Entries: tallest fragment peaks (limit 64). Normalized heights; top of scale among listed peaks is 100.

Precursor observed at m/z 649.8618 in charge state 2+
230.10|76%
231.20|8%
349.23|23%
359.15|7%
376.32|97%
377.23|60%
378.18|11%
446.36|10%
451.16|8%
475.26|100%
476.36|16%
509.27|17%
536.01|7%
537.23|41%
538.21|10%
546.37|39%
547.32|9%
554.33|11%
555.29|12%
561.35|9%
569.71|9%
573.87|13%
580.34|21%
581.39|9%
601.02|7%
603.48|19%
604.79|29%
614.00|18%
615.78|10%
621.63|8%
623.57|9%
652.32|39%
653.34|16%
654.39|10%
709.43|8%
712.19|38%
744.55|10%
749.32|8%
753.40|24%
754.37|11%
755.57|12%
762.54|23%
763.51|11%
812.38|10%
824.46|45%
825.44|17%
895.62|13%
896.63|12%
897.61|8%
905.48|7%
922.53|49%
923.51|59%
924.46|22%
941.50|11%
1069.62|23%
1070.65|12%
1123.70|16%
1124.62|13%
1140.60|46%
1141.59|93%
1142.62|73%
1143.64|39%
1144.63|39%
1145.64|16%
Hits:
* (tmt)-FC(cam)DTAVK(tmt) [99%]
Elemental formula: C52[13C]8H97N11[15N]2O16S
Error: -1.2 ppm
Share of listed intensity explained: 43%
Cleavages seen: 6 of 6
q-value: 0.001
Neutral mass: 1297.709 Da
Residues whose order the peaks leave open: none
Interpreted peaks: a1 (349.23), y1-NH3 (359.15), y1 (376.32), y2 (475.26), y2 M+1 (476.36), a2 (509.27), b2 (537.23), b2 M+1 (538.21), y3 (546.37), y3 M+1 (547.32), b3 (652.32), b3 M+1 (653.34), b4 (753.40), b4 M+1 (754.37), y5 (762.54), y5 M+1 (763.51), b5 (824.46), b5 M+1 (825.44), y6 (922.53), b6 (923.51), b6 M+1 (924.46)

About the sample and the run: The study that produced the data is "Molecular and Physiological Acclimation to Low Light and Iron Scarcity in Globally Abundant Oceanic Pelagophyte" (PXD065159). Organism: Pelagomonas calceolata. The study examines how the marine pelagophyte Pelagomonas calceolata acclimates to combined iron and light limitation. Cultures grown at high or low light and iron replete, deplete, or iron-resupplied were sampled at day and night for TMT-labelled proteomics, pooled into five TMT 10-plex sets with internal reference channels and fractionated by high-pH chromatography. Recorded for this sample: strain: CCMP1756; material: cells; medium: Aquil synthetic seawater; mixed conditions: iron replete, deplete and resupply at high and low light, day and night, plus pooled reference; fraction: 10. Digested with trypsin. Instrument and fragmentation method: LTQ Orbitrap Velos, CID. Expect fragment mass errors of up to 0.5 m/z.